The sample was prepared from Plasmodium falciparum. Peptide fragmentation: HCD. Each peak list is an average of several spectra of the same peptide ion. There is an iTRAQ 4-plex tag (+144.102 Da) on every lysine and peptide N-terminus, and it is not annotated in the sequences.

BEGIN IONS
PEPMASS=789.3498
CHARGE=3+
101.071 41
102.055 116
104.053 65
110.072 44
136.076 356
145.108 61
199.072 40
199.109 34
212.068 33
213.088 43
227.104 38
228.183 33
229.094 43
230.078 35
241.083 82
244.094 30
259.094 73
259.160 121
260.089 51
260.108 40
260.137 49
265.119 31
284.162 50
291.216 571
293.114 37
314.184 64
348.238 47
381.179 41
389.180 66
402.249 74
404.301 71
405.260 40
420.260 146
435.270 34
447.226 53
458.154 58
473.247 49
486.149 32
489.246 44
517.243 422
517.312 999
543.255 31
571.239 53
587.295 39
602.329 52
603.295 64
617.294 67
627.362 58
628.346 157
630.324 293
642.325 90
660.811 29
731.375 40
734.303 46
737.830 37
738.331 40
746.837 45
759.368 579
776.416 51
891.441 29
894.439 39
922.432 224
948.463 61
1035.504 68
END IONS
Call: DEQIEYIS[+79.9663]ESGDMQPEK, 60%; alternatively DEQIEYISES[+79.9663]GDMQPEK, 40%
These differ only in where the modification sits.
Peaks accounted for (first sequence):
* 101.071 = immonium Q
* 102.055 = immonium E
* 104.053 = immonium M
* 136.076 = immonium Y
* 145.108 = intact tag
* 199.109 = int(PE-CO)
* 227.104 = int(PE)
* 259.160 = y3++
* 260.089 = int(SGD)
* 260.108 = int(MQ)
* 260.137 = b1
* 265.119 = int(EY-CO)
* 291.216 = y1
* 293.114 = int(EY)
* 314.184 = y4-H2O++
* 389.180 = b2
* 402.249 = y2-H2O
* 420.260 = y2
* 489.246 = a3
* 517.243 = b3
* 517.312 = y3
* 602.329 = a4
* 627.362 = y4-H2O
* 628.346 = y4-NH3
* 630.324 = b4
* 731.375 = a5
* 759.368 = b5
* 776.416 = y5
* 891.441 = y6
* 894.439 = a6
* 922.432 = b6
* 948.463 = y7